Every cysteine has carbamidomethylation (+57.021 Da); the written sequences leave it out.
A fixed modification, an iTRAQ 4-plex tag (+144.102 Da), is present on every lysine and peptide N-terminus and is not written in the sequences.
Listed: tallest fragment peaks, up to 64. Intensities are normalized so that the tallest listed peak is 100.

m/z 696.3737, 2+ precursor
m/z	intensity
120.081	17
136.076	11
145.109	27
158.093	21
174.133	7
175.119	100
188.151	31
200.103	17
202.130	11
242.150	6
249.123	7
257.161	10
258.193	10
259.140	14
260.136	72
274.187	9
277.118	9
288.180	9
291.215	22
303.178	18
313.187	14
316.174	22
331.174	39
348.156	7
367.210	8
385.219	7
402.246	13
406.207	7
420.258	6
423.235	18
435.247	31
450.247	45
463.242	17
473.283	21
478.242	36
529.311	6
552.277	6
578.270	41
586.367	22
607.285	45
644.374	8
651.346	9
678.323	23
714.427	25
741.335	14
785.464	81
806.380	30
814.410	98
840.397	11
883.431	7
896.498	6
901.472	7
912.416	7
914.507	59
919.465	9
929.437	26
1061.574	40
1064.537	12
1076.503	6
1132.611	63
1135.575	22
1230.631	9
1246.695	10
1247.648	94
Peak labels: {"Imm-F": 120.081, "whole tag": 145.109, "y1-NH3": 158.093, "y1": 175.119, "AQ internal": 200.103, "QL internal": 242.150, "FE-CO internal": 249.123, "y2-NH3": 257.161, "b1": 260.136, "y2": 274.187, "FE internal": 277.118, "a2": 303.178, "AQL internal": 313.187, "b2": 331.174, "AFE internal": 348.156, "y3-NH3": 385.219, "y3": 402.246, "a3": 450.247, "y4": 473.283, "b3": 478.242, "y5": 586.367, "b4": 607.285, "b5": 678.323, "y6": 714.427, "y7": 785.464, "b6": 806.380, "y8-H2O": 896.498, "y8": 914.507, "b7": 919.465, "y9": 1061.574, "y10": 1132.611}
Proposed sequence: DAFEAQLAQVR
Match probability: 0.99
Molecular formula: C58[13C]3H98N17[15N]O19
Share of listed intensity explained: 59%
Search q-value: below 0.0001
Residues whose order the peaks leave open: none

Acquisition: The sample analysed here came from Mus musculus. Experimental condition: material: sperm; itraq mix: Cmtm4 knockout and wild type. Proteins were cut into peptides with trypsin. The instrument used was Q Exactive.